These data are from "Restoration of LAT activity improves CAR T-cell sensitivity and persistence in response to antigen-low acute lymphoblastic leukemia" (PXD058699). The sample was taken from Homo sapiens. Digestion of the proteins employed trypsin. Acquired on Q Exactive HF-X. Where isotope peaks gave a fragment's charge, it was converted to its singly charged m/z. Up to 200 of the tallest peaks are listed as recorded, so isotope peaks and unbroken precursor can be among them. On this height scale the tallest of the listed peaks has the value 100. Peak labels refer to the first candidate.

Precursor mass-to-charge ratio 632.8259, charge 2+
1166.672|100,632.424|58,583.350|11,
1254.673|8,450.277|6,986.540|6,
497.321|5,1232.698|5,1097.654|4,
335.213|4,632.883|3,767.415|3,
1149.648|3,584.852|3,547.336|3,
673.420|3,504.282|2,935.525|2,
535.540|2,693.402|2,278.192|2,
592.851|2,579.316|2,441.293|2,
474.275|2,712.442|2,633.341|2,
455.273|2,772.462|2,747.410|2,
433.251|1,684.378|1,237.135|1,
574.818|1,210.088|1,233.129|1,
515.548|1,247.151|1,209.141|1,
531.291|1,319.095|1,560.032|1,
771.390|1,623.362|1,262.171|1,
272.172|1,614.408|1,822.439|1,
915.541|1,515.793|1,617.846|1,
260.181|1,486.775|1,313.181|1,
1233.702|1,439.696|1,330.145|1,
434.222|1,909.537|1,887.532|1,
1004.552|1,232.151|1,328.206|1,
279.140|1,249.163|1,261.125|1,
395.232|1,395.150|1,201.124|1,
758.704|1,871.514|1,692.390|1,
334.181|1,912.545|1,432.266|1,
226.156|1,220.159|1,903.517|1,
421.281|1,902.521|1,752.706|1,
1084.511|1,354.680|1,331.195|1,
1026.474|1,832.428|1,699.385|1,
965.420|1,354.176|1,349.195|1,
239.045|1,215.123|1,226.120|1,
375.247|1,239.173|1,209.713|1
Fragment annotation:
- y3, 395.232
- y6, 693.402
- y7, 822.439
- y8, 935.525
- y9, 1097.654
- b9, 1084.511
- y2-NH3, 279.140
- y5-H2O, 547.336
- b2-H3PO4, 232.151
- b4-H3PO4, 474.275
- b8-H3PO4, 871.514
- b9-H3PO4, 986.540
Candidate sequences:
1) S(+79.97)R(+6.02)IEQGIVDR(+6.02) (highly likely, 90%)
Theoretical neutral mass: 1263.6375 Da; Error: -0.2 ppm; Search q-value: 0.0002; From protein: Volume-regulated anion channel subunit LRRC8A (LRRC8A, Q8IWT6); Residues: 217-226; Protein's organism: Homo sapiens; Precursor neutral mass: 1263.637 Da